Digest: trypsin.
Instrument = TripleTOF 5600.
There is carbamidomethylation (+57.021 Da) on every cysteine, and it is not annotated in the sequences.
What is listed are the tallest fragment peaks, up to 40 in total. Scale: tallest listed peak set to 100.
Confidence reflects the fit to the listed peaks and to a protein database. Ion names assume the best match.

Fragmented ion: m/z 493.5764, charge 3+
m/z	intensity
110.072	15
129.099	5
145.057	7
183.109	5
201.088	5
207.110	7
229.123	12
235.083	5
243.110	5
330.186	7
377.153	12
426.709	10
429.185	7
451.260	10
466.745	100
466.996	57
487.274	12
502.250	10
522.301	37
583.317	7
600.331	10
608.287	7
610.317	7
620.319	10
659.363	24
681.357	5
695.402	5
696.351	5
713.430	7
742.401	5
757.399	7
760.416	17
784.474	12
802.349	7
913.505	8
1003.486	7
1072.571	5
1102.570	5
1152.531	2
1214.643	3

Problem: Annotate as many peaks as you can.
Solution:
451.260  y3
522.301  y4
659.363  y5
330.186  y5++
760.416  y6
1003.486  y8
502.250  y8++
1102.570  y9
620.319  y10++
377.153  b3
742.401  y6-H2O
802.349  b7-H2O
110.072  imm H

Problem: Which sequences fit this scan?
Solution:
1. (-17.03)-QQHVDQTHAYIR: 99%

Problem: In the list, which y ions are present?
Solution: y3, y4, y5, y6, y8, y9 and y10.

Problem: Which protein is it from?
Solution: Transmembrane protein 202 (A0A8D1WHP6), residues 46 to 57 (not unique: other genes encoding it, 1).